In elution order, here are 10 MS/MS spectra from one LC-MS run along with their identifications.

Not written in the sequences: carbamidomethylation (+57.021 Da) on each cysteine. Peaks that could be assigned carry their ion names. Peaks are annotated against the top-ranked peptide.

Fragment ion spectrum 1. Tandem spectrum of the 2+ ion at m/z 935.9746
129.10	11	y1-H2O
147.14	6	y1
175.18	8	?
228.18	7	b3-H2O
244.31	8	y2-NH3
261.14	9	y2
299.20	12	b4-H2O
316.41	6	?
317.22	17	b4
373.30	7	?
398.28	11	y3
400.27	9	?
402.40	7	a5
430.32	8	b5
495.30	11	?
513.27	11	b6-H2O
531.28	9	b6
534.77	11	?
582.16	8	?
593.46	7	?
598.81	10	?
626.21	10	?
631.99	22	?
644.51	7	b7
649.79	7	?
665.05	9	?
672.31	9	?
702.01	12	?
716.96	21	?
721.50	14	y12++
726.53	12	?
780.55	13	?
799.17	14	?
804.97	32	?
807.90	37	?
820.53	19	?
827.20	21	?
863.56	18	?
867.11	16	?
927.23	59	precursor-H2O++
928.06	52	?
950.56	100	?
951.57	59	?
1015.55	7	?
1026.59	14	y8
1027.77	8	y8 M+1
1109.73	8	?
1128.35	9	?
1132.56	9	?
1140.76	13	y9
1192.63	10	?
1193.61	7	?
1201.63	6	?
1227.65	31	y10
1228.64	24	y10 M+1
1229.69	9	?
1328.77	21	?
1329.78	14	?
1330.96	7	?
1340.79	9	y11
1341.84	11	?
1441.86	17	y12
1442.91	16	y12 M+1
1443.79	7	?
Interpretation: GSTAITISNNYLTHHNK, near certain
Elemental formula: C80H127N25O27

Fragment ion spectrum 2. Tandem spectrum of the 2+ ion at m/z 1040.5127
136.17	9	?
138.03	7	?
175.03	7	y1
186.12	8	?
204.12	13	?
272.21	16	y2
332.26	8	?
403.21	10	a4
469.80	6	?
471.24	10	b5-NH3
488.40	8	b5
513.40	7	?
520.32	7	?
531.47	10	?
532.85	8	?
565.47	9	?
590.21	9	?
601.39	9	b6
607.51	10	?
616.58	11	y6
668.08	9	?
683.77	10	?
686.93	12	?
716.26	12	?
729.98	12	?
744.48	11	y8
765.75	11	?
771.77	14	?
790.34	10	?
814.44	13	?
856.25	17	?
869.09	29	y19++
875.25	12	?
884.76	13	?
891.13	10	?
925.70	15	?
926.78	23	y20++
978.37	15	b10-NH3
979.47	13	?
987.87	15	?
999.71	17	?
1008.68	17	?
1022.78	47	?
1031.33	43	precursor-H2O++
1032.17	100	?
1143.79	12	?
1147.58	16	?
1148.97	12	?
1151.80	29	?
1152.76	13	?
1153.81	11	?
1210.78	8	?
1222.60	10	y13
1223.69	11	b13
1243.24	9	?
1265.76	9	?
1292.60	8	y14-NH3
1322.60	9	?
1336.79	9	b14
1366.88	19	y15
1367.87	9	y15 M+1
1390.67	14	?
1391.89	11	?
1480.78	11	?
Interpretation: NNDSGLLGSHNGGLGAASSVPR, near certain
Elemental formula: C84H138N30O32

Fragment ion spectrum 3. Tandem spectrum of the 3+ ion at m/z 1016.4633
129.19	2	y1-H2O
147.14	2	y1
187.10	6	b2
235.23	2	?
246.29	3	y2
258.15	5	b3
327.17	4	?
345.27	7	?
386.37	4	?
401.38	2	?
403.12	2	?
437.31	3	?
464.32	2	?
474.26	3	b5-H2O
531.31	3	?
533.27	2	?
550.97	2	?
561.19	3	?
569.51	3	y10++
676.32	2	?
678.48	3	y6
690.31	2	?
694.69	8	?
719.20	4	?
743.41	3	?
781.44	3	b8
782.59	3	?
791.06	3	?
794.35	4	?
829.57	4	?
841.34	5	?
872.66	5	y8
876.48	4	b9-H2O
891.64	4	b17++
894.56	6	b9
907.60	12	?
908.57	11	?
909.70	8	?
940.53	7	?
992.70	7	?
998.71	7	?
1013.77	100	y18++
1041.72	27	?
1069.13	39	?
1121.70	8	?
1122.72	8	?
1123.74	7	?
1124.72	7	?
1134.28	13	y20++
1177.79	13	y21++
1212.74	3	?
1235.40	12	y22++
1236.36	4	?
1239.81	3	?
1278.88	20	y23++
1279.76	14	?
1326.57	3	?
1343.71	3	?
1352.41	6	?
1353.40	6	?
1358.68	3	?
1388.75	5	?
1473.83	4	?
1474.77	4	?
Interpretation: GEASFSDSIQPGNTCETEHQGHFSVVVK, near certain
Elemental formula: C129H195N37O47S

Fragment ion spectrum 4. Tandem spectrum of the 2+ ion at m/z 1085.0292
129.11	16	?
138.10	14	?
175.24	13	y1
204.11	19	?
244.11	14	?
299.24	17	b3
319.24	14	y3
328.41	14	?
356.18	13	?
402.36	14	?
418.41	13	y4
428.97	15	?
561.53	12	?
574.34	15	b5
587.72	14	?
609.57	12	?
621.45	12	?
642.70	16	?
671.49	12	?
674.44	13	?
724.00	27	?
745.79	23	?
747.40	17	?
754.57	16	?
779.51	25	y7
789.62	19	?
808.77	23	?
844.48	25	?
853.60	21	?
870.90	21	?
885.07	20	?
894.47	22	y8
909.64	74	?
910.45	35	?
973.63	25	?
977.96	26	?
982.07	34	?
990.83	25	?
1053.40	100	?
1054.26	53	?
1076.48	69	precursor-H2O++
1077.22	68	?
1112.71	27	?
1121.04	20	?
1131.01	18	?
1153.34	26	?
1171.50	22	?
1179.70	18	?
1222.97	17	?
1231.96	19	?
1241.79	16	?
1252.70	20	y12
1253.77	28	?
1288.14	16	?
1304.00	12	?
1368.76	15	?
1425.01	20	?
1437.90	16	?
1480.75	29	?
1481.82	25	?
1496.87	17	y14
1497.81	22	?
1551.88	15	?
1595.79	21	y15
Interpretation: NLAM[+15.9949]KVEDGETADTFIVSGR, very likely
Elemental formula: C91H149N25O34S

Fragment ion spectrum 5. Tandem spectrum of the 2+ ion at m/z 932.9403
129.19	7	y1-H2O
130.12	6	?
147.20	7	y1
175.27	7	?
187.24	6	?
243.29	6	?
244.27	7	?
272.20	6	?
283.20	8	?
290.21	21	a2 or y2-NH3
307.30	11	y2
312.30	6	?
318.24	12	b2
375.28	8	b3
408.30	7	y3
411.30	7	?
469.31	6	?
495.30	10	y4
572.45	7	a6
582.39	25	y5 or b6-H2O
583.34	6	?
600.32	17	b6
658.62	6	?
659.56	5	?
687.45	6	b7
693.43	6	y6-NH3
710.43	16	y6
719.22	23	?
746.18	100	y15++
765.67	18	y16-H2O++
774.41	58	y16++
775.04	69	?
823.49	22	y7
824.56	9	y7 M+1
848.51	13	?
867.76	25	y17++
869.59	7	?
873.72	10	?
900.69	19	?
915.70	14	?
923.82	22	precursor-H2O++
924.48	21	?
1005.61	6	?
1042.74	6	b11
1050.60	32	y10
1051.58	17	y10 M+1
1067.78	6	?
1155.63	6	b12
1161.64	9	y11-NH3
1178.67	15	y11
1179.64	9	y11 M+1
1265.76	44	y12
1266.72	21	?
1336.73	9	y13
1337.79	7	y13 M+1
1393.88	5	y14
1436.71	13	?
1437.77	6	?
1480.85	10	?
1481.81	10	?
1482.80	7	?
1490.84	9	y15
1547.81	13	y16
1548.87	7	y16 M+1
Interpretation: MWGPGASQGGILQSSTCK, near certain
Elemental formula: C78H125N23O26S2

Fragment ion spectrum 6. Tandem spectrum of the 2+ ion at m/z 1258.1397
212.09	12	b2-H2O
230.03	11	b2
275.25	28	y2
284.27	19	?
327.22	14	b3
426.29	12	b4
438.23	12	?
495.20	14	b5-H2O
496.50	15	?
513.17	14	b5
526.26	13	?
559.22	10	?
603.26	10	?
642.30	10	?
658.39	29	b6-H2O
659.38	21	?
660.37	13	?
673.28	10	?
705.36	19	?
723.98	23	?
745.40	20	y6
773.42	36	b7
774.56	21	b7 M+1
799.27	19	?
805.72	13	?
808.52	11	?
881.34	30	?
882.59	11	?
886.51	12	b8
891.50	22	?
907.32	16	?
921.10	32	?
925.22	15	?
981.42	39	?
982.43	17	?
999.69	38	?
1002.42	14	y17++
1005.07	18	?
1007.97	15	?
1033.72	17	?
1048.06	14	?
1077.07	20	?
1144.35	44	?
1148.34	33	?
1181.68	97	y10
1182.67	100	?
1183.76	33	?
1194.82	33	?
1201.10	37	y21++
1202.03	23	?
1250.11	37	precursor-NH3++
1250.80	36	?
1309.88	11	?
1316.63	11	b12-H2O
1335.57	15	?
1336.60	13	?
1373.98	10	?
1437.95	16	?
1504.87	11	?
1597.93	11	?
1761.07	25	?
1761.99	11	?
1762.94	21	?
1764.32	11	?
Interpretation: DNPVSYPISYVVPPNKPEEDKK, very likely
Elemental formula: C114H175N27O37

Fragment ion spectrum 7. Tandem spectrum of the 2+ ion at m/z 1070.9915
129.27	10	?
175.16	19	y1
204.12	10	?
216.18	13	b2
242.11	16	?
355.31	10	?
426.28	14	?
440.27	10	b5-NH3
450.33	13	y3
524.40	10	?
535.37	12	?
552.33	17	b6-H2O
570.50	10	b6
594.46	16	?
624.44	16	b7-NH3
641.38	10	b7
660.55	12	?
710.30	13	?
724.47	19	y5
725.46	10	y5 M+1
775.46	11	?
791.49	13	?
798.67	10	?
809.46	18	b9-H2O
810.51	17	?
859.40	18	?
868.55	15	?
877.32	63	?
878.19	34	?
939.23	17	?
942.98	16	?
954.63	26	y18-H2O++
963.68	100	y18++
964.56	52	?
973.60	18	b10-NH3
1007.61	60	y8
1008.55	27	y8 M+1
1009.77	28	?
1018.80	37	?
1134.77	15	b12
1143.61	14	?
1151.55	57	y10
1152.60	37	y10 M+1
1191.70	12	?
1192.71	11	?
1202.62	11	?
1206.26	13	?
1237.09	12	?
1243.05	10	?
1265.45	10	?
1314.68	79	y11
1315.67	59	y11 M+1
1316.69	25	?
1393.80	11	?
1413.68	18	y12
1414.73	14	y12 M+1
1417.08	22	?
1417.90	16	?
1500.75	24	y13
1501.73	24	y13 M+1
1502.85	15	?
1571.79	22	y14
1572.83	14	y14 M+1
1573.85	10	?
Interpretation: TNPGSIASVYGSPADNCFQR, near certain
Elemental formula: C90H137N27O32S

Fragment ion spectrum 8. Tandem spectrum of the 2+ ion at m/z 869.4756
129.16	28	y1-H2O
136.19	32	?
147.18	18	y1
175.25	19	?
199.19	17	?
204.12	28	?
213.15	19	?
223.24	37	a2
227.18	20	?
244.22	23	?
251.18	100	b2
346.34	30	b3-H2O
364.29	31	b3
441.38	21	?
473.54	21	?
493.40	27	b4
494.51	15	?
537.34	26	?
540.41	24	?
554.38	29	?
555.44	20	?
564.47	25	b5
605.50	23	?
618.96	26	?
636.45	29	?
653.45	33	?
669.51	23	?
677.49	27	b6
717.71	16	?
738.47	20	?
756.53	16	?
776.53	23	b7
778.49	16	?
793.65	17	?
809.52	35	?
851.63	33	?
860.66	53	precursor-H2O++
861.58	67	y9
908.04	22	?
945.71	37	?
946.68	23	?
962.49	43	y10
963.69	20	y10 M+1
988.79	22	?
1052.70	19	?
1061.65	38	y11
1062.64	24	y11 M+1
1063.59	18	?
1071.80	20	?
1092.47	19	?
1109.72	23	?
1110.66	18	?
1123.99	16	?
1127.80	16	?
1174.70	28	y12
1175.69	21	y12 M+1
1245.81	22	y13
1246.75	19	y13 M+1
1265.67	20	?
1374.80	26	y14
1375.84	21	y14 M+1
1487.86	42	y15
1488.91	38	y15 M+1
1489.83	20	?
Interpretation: HLIEAIVTGAELGSAEK, near certain
Elemental formula: C76H128N20O26

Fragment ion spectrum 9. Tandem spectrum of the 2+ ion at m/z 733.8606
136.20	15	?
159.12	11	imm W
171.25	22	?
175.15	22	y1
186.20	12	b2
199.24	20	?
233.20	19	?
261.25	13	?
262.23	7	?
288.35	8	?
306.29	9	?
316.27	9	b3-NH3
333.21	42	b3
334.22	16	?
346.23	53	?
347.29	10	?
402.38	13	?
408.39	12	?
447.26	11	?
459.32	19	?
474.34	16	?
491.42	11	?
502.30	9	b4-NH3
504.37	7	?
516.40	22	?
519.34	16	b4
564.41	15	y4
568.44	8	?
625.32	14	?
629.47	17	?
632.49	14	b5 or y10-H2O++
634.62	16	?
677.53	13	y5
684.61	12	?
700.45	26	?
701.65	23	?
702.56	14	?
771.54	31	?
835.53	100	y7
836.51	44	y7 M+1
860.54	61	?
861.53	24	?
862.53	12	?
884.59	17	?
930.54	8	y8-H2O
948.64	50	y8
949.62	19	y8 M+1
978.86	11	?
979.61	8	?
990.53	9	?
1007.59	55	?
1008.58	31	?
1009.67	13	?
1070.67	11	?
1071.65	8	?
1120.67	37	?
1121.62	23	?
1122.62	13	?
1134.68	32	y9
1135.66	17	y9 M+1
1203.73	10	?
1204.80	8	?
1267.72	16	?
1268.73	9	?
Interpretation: ANM[+15.9949]WLGTLLM[+15.9949]ER, near certain
Elemental formula: C63H103N17O19S2

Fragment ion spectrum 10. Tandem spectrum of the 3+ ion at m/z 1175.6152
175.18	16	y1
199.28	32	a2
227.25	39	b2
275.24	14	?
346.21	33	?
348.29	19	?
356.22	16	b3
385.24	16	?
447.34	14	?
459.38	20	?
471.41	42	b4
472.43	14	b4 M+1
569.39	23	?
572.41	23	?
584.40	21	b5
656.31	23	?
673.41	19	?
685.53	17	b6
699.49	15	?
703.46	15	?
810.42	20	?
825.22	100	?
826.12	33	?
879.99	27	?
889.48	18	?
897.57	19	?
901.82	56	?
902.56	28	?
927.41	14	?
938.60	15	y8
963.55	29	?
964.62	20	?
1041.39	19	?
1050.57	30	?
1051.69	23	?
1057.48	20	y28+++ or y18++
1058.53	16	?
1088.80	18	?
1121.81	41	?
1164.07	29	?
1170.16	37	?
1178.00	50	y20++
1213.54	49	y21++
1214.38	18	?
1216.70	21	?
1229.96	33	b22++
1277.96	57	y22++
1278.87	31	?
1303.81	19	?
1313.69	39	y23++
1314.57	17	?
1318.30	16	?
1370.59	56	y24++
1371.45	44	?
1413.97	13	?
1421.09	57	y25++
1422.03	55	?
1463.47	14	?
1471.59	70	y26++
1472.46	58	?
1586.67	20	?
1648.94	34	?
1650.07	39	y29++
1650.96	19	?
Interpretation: LLEDLTTNAEAIQQQVLHQILSQNSGTQYLR, very likely
Elemental formula: C152H250N44O52

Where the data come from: Sample source (organism): Arabidopsis thaliana. Experimental condition: material: seedlings; time: 10 days old. The digestion used trypsin. Mass spectrometer: Orbitrap Fusion. Low-resolution MS/MS; allow 0.5 m/z on fragment masses.